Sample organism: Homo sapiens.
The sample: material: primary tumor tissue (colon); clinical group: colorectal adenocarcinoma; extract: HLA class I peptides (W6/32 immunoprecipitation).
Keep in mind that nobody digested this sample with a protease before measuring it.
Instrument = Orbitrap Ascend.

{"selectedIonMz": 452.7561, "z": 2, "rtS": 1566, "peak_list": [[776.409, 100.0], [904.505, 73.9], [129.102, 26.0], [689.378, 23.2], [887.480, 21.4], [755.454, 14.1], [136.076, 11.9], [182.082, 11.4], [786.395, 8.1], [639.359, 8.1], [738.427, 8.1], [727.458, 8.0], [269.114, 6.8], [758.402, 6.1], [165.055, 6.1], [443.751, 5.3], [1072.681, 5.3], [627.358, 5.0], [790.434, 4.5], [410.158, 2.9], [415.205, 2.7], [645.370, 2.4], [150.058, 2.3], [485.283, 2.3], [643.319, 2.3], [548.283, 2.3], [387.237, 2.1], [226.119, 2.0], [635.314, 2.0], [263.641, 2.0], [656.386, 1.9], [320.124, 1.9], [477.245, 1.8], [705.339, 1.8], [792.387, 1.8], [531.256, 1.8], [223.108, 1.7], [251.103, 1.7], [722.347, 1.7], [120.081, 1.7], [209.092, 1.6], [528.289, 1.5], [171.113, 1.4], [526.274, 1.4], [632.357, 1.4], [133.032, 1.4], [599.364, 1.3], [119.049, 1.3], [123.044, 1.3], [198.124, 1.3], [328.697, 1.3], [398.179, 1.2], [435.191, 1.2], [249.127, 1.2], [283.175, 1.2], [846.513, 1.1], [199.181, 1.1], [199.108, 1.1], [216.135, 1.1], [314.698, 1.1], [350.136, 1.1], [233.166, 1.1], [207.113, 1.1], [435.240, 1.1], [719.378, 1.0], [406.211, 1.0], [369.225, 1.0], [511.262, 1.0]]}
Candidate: KSGNRIVM
Confidence in the match: secure, 99%
Molecular formula: C37H69N13O11S | Theoretical neutral mass: 903.4960 Da | Error: +1.8 ppm | Matched intensity: 62% | Bonds covered: 5 of 7 | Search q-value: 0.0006 | Precursor neutral mass: 903.498 Da | Stretches of unproven order: N4-I6
Ions assigned: 150.058 (y1), 249.127 (y2), 632.357 (y5), 689.378 (y6), 776.409 (y7), 216.135 (b2), 656.386 (b6), 328.697 (b6++), 755.454 (b7), 758.402 (y7-H2O), 198.124 (b2-H2O), 199.108 (b2-NH3), 526.274 (b5-NH3), 263.641 (b5-NH3++), 639.359 (b6-NH3), 738.427 (b7-NH3), 369.225 (b7-H2O++), 727.458 (a7), 443.751 (parent-H2O++), 904.505 (parent), 415.205 (internal-SGNR)
Apparently also in the isolation window: NKYAASSY (2+), giving 182.082 (y1), 269.114 (y2), 406.211 (b3), 477.245 (b4), 548.283 (b5), 635.314 (b6), 722.347 (b7)